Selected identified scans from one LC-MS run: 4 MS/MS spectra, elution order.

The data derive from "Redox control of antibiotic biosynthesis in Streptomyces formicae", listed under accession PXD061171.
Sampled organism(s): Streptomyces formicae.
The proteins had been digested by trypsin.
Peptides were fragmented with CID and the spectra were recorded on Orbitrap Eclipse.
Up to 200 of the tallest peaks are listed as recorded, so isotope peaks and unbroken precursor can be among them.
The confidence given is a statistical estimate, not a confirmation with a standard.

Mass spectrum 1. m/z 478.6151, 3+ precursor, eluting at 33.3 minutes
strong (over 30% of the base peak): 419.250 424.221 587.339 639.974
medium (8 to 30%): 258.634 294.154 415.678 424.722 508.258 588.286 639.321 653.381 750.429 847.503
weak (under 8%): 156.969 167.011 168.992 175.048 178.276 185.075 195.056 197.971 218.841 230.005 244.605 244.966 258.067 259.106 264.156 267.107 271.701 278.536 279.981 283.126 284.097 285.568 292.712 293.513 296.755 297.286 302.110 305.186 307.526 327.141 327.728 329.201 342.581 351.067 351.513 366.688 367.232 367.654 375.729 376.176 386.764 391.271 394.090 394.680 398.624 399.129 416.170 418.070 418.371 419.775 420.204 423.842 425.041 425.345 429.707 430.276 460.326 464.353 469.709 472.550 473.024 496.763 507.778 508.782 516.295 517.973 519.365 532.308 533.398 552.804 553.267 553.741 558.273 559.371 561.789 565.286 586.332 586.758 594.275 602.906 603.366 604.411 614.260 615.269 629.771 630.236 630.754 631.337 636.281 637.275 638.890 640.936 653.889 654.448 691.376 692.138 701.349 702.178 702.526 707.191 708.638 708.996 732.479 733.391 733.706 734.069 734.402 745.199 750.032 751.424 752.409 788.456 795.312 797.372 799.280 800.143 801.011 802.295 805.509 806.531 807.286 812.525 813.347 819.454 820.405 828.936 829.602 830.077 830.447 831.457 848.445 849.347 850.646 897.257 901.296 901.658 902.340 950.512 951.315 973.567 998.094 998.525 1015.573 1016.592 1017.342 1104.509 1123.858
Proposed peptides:
1. [TMTpro]-NPAPPPARPGR - 99%
PTMs: a TMTpro tag on the N-terminus; Elemental formula: C57[13C]7H105N19[15N]2O16; Error: +0.8 ppm; Backbone bonds with an ion: 6 of 10; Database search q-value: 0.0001
Ion assignments:
587.34  b3
419.25  b1
847.50  y8
750.43  y7
653.38  y6
751.42  y7 iso1
375.73  y7(2+)
830.45  y8-NH3
559.37  a3
733.39  y7-NH3
329.20  y3
831.46  y8-NH3 iso1
516.30  b2
391.27  a1
1015.57  y10
1016.59  y10 iso1
734.40  y7-NH3 iso1
998.53  y10-NH3

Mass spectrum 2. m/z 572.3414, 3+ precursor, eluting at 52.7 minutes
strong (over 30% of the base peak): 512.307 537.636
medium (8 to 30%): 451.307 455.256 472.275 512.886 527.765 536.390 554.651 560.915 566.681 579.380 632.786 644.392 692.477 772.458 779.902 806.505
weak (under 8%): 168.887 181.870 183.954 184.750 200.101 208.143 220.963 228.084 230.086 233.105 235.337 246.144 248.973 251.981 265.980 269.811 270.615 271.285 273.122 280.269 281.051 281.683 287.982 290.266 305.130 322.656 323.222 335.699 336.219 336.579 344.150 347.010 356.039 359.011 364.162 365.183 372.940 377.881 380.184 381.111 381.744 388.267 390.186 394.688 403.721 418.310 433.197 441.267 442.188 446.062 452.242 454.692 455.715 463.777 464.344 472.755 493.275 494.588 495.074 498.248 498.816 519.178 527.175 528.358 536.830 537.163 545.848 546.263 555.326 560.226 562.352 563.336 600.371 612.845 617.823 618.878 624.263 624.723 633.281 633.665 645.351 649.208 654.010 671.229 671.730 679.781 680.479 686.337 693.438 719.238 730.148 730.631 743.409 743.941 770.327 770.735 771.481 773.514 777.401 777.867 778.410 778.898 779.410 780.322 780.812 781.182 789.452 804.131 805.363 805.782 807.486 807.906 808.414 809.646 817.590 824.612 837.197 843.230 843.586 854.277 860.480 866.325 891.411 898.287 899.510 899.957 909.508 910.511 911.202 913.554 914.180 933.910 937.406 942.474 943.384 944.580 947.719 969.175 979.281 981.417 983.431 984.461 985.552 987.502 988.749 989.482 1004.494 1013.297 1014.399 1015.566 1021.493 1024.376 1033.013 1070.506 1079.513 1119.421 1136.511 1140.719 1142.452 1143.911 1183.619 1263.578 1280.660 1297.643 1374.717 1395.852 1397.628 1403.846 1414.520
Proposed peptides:
1. [TMTpro]-LPEQHNLQK[TMTpro] - 99%
PTMs: a TMTpro tag on the N-terminus and a TMTpro tag on K9; Elemental formula: C64[13C]14H129N17[15N]4O21; Error: +0.0 ppm; Backbone bonds with an ion: 7 of 8; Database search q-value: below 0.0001
Ion assignments:
566.68  prec-NH3(3+)
579.38  y2
451.31  y1
644.39  b3
692.48  y3
772.46  b4
455.26  b5(2+)
806.51  y4
472.28  y5(2+)
418.31  b1
562.35  y2-NH3
463.78  y5-NH3(2+)
909.51  b5
789.45  y4-NH3
910.51  b5 iso1
281.68  y2-NH3(2+)
1183.62  y7-NH3
1280.66  y8-NH3

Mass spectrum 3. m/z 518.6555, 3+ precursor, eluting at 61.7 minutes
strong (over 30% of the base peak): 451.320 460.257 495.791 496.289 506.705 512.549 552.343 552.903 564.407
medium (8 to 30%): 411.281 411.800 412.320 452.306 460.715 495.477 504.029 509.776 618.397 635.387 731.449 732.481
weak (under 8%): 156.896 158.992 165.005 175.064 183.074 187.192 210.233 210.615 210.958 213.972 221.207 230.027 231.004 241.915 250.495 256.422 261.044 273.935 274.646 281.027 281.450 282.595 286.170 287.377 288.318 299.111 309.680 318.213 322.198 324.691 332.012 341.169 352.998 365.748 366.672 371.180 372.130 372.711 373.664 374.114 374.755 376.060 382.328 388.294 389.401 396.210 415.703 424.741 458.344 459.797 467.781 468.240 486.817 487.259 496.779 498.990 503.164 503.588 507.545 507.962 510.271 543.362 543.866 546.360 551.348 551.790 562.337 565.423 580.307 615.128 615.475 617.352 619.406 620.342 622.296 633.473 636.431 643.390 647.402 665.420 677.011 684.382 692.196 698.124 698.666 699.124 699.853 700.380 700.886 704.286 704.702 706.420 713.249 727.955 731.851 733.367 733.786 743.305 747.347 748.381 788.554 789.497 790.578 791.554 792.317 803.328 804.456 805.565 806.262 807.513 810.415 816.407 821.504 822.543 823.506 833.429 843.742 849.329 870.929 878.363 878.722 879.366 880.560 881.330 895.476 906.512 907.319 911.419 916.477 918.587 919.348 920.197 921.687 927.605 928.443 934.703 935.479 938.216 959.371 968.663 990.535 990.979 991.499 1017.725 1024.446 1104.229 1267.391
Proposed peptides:
1. [TMTpro]-TGALGSGAALK[TMTpro] - 98%
PTMs: a TMTpro tag on the N-terminus and a TMTpro tag on K11; Elemental formula: C56[13C]14H122N14[15N]4O20; Error: +0.8 ppm; Backbone bonds with an ion: 5 of 10; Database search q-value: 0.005
Ion assignments:
451.32  y1
564.41  y2
618.40  y3-NH3
619.41  a4
647.40  b4
990.54  b9
546.36  y9(2+)
318.21  y3(2+)

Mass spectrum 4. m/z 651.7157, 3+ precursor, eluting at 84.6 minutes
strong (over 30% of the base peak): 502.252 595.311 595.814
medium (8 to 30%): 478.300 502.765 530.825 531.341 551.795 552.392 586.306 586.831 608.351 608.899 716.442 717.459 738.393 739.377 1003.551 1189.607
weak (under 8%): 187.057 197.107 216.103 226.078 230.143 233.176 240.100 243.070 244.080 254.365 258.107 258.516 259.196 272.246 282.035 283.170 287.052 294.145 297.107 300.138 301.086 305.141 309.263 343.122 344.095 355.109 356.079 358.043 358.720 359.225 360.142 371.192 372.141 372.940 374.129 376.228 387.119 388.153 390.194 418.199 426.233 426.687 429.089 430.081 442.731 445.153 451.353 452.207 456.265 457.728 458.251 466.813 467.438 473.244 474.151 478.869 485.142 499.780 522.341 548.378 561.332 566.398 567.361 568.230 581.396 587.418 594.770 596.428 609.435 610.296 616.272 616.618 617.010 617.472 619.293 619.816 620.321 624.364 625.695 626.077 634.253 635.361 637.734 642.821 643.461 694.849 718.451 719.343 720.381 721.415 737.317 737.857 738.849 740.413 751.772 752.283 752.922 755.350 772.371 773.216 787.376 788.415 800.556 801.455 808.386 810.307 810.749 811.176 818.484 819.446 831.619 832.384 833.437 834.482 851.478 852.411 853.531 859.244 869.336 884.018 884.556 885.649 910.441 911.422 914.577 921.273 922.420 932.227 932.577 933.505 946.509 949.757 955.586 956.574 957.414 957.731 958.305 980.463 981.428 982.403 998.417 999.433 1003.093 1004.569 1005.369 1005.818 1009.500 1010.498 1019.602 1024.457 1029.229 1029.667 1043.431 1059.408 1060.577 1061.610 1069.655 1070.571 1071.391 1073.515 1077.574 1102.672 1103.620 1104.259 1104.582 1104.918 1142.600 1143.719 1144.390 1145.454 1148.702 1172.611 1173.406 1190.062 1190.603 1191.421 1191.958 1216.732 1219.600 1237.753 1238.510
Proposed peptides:
1. [TMTpro]-ALQVPAAFIDGDK[TMTpro] - 90%
PTMs: a TMTpro tag on the N-terminus and a TMTpro tag on K13; Elemental formula: C77[13C]14H147N17[15N]4O25; Error: +1.3 ppm; Backbone bonds with an ion: 5 of 12; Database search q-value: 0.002
Ion assignments:
738.39  y4
716.44  b4
884.56  b6
851.48  y5
720.38  y4-H2O
426.23  y5(2+)
955.59  b7
956.57  b7 iso1
499.78  y6(2+)
1102.67  b8
833.44  y5-H2O
834.48  y5-NH3